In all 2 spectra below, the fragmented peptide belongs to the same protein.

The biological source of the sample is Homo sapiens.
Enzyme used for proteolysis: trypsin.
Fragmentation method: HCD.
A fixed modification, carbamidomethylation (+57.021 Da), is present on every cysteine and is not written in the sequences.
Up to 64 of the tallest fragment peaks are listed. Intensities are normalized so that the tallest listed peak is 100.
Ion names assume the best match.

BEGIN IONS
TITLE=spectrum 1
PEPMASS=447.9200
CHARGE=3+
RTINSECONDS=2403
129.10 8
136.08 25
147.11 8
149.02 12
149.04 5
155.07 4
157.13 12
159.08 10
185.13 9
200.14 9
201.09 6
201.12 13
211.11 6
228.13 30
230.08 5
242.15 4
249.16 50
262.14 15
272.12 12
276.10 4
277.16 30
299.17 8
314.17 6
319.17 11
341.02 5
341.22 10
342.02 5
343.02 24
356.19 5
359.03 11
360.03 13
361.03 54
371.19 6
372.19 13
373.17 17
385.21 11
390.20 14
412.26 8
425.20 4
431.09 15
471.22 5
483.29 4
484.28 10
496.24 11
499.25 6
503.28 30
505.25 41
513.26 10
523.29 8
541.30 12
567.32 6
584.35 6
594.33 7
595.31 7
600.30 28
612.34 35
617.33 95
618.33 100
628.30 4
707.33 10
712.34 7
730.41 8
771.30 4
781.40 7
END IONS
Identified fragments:
- y1-H2O, 129.10
- y1, 147.11
- a2, 200.14
- b2-NH3, 211.11
- b2, 228.13
- y2, 262.14
- int AEA, 272.12
- int AIN, 299.17
- int IAE, 314.17
- b3, 341.22
- int NLQ, 356.19
- y3-H2O, 372.19
- y3-NH3, 373.17
- int IAEA, 385.21
- y3, 390.20
- b4, 412.26
- int NLQD, 471.22
- y4, 503.28
- b5-H2O, 523.29
- b5, 541.30
- b6-H2O, 594.33
- b6-NH3, 595.31
- y5-NH3, 600.30
- b6, 612.34
- y5, 617.33
- y6, 730.41
Best candidate: VQIAEAINLQDK, probability 0.99

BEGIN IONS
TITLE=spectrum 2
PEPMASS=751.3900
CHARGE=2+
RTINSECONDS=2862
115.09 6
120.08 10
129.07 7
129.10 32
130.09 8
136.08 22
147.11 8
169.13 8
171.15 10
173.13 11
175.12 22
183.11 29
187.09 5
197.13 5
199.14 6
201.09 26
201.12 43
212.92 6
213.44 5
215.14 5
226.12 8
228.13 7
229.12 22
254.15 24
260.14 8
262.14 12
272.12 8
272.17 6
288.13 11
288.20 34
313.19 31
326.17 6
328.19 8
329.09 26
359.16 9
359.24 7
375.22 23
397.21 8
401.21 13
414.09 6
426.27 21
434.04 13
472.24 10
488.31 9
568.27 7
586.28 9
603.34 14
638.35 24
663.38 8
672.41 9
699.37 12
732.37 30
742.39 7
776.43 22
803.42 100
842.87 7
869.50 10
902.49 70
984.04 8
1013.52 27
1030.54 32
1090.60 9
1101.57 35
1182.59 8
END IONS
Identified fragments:
- y1-H2O, 129.10
- y1-NH3, 130.09
- y1, 147.11
- a2, 173.13
- b2-H2O, 183.11
- int AQ[Deamidated], 201.09
- b2, 201.12
- int QV, 228.13
- int DI, 229.12
- b3-H2O, 254.15
- y2, 262.14
- int AQ[Deamidated]A, 272.12
- int SAQ[Deamidated]A, 359.16
- y3, 375.22
- b4, 401.21
- b5, 472.24
- y4, 488.31
- y5, 603.34
- b7, 699.37
- y6, 732.37
- p-H2O^2, 742.39
- y7, 803.42
- y8, 902.49
- y9-NH3, 1013.52
- y9, 1030.54
- y10, 1101.57
Best candidate: LSAQ[Deamidated]AQVAEDILDK, probability 0.99

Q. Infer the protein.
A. GTPase-activating protein and VPS9 domain-containing protein 1 (GAPVD1, Q14C86).

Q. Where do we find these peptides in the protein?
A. LSAQAQVAEDILDK (1022-1035), VQIAEAINLQDK (1164-1175).

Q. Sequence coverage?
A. Covered: 26 of 1478 residues = 2%.